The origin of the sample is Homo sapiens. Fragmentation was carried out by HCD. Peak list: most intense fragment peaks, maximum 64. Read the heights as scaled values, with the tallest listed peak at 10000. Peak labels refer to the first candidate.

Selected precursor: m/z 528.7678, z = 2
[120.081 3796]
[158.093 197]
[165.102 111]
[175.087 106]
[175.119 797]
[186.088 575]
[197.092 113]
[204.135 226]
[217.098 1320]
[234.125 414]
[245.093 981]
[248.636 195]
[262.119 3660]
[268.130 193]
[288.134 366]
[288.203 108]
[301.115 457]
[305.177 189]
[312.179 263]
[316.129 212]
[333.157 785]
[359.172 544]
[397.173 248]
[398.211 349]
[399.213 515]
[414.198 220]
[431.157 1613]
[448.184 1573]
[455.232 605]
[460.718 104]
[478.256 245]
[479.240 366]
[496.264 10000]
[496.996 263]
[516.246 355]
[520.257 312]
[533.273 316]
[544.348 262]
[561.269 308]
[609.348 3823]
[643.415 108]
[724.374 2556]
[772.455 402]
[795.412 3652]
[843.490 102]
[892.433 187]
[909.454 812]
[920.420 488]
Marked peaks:
175.119,y1 +R
312.179,y2 +H
399.213,y3 +S
496.264,y4 +P
248.636,y4++
609.348,y5 +I
305.177,y5++
724.374,y6 +D
795.412,y7 +A
398.211,y7++
909.454,y8 +N
455.232,y8++
262.119,b2 +FN
333.157,b3 +A
448.184,b4 +D
561.269,b5 +I
158.093,y1-NH3
478.256,y4-H2O
479.240,y4-NH3
892.433,y8-NH3
245.093,b2-NH3
316.129,b3-NH3
431.157,b4-NH3
234.125,a2
533.273,a5
520.257,parent-NH3++
186.088,NA internal
301.115,NAD internal
414.198,NADI internal
120.081,immonium F
Candidates:
* FNADIPSHR [99%]
Mods: none
Elemental formula: C46H69N15O14
Source protein: Intraflagellar transport protein 22 homolog (IFT22, Q9H7X7)
Position in protein: 88-96
Precursor neutral mass: 1055.521 Da
Stretches of unproven order: none